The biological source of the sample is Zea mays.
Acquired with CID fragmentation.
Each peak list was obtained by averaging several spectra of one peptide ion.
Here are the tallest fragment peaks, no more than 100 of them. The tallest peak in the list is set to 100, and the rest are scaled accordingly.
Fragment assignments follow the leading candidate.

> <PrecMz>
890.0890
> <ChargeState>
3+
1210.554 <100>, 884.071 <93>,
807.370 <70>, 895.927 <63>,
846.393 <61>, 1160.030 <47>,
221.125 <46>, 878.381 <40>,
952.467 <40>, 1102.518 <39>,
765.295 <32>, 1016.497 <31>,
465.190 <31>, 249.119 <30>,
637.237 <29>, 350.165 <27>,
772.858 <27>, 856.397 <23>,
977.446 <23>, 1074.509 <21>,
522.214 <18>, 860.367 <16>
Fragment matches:
772.858 → y14 2+
846.393 → y15 2+ +F
895.927 → y16 2+ +V
952.467 → y17 2+ +L
1016.497 → y18 2+ +Q
1102.518 → y20 2+ +GD
1160.030 → y21 2+ +D
1210.554 → y22 2+ +T
807.370 → y22 3+
856.397 → y23 3+ +F
249.119 → b2 +TF
350.165 → b3 +T
465.190 → b4 +D
522.214 → b5 +G
637.237 → b6 +D
765.295 → b7 +Q
878.381 → b8 +L
977.446 → b9 +V
860.367 → b8-H2O
221.125 → a2
884.071 → precursor-H2O 3+
Putative peptide: TFTDGDQLVFNFATGNHDVVEVDK (90%)
Mods: none
Calculated monoisotopic mass: 2667.2453 Da
Matched intensity: 98%
Backbone bonds with an ion: 10 of 23
Order not fixed by the main ion series: N11-K24